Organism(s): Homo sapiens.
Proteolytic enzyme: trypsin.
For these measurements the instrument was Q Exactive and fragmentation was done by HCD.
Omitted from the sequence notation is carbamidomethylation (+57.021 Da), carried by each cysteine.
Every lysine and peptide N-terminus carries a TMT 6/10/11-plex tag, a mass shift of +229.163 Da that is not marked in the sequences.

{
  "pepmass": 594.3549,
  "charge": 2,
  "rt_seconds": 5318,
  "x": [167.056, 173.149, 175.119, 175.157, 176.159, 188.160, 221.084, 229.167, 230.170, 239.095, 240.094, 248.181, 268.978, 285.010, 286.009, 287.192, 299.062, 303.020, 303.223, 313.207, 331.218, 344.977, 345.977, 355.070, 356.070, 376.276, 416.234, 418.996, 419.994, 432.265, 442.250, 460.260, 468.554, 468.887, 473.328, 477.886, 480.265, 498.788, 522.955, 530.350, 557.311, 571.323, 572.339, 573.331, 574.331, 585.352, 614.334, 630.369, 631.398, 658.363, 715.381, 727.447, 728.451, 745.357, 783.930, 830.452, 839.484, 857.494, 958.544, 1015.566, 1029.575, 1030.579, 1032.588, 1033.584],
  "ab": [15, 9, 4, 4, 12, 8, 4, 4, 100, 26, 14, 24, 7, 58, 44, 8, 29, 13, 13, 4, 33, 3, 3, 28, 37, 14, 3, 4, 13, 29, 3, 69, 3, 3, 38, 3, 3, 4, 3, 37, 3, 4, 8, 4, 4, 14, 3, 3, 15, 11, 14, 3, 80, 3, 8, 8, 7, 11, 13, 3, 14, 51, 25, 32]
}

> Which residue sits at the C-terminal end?
The residue is lysine (K).

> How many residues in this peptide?
It contains 7 residues.

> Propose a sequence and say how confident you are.
1) TEPTGPK: 0.99

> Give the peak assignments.
- intact tag, 230.170
- y5, 728.451
- b2, 460.260
- y2, 473.328
- y3, 530.350
- b1, 331.218
- a2, 432.265
- y4, 631.398
- b5, 715.381
- prec-H2O^2, 585.352
- y1, 376.276
- a1, 303.223
- b4, 658.363
- y6, 857.494
- y6-H2O, 839.484
- b2-H2O, 442.250
- a4, 630.369
- b3, 557.311

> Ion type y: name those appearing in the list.
y1, y2, y3, y4, y5 and y6.